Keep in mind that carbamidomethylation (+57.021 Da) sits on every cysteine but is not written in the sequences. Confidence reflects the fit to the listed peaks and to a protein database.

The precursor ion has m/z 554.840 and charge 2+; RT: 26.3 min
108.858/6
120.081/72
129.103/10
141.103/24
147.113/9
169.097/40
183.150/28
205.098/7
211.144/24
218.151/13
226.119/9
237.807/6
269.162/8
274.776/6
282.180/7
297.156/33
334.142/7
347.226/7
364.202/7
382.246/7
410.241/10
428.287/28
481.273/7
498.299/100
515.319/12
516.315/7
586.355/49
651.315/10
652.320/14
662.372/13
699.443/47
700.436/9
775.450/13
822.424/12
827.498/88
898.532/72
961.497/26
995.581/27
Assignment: IPAGAIASPLAK
Estimated probability: 0.99
Modified residues: none
Theoretical neutral mass: 1107.6652 Da
Matched intensity: 73%
Cleavages seen: 9 of 11
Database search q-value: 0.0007
Protein's organism: Periplaneta americana
Order taken from the database: G4-A5, P9-L10
Identified fragments: 147.113 (y(1)) | 218.151 (y(2)) | 428.287 (y(4)) | 515.319 (y(5)) | 586.355 (y(6)) | 699.443 (y(7)) | 827.498 (y(9)) | 898.532 (y(10)) | 995.581 (y(11)) | 498.299 (y(11)^2+) | 211.144 (b(2)) | 282.180 (b(3)) | 410.241 (b(5)) | 129.103 (y(1)-H2O) | 183.150 (a(2)) | 382.246 (a(5)) | 141.103 (internal PA-CO) | 169.097 (internal PA) | 226.119 (internal PAG) | 297.156 (internal PAGA)

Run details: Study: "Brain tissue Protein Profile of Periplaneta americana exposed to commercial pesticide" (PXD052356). Derived from Periplaneta americana. The proteins were cleaved with trypsin. Instrument: Q Exactive; fragmentation: HCD.